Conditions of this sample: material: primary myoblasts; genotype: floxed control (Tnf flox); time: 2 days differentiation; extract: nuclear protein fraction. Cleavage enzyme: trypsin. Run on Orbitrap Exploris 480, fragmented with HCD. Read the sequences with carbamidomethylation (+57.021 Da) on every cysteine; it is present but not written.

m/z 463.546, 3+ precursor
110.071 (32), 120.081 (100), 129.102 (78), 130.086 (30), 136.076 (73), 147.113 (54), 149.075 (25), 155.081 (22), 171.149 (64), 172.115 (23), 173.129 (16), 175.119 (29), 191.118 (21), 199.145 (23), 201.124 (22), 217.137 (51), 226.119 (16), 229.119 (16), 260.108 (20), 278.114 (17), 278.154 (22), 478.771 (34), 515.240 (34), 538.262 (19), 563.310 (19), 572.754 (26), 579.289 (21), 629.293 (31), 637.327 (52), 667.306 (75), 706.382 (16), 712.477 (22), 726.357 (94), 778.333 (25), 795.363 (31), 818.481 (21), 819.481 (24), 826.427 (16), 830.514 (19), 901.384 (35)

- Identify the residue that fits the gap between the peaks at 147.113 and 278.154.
  Subtraction gives 131.041, which matches the residue mass of methionine (M) (131.040).

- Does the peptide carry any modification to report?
  No.

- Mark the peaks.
  120.081 is Imm-F; 129.102 is y1-H2O; 130.086 is y1-NH3; 147.113 is y1; 217.137 is a2; 278.154 is y2; 515.240 is y8++; 572.754 is y9++; 629.293 is y10++; 901.384 is y7

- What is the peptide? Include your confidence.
  MLDKEDFTMMK
Assignment confidence: 99%

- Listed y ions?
  y1, y2, y7, y8, y9 and y10.